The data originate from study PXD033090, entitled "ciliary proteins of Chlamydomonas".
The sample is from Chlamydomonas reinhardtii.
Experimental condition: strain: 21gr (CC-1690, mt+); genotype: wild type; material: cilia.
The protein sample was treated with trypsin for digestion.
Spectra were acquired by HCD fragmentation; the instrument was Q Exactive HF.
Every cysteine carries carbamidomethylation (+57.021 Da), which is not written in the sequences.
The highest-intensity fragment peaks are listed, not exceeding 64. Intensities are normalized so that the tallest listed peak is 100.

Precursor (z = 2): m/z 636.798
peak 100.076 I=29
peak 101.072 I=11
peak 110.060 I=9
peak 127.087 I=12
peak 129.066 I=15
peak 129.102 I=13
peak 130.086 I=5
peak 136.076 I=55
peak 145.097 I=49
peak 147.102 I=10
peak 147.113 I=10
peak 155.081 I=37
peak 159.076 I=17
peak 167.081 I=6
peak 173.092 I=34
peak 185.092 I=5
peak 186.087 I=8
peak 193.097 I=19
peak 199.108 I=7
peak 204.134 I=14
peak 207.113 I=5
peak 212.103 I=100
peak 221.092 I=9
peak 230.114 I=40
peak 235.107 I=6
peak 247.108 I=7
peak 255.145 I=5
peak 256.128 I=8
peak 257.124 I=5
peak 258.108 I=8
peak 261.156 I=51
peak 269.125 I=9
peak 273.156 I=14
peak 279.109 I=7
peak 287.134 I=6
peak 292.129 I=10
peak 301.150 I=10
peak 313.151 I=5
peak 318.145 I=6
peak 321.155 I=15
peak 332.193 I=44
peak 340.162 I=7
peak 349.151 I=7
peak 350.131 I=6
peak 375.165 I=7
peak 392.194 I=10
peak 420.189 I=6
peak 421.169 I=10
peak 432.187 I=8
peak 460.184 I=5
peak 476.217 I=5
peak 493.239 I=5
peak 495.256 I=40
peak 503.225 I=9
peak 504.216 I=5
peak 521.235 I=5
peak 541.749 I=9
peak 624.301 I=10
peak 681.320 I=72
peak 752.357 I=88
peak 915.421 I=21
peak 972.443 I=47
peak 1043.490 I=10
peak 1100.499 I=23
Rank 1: ATGAGYAGEYAGGK (99%)
Modified residues: none | Share of listed intensity explained: 82% | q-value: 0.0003 | Species: Chlamydomonas reinhardtii | Cleavage: one end was not made by the enzyme | Order not shown by the fragments: A1-T2
Interpreted peaks:
y1	147.113
y2	204.134
y3	261.156
y4	332.193
y5	495.256
y6	624.301
y7	681.320
y8	752.357
y9	915.421
y10	972.443
y12	1100.499
b2	173.092
b3	230.114
b4	301.150
b6	521.235
y1-H2O	129.102
y1-NH3	130.086
y12-H2O(2+)	541.749
b2-H2O	155.081
b3-H2O	212.103
b5-H2O	340.162
b6-H2O	503.225
a2	145.097
a4	273.156
a6	493.239
GA-CO internal	101.072
GA internal	129.066
TG internal	159.076
GAG internal	186.087
GY-CO internal	193.097
YA-CO internal	207.113
GY internal	221.092
YA internal	235.107
AGE internal	258.108
TGAG internal	287.134
AGY internal	292.129
GAGY internal	349.151
YAGE internal	421.169
Imm-Y	136.076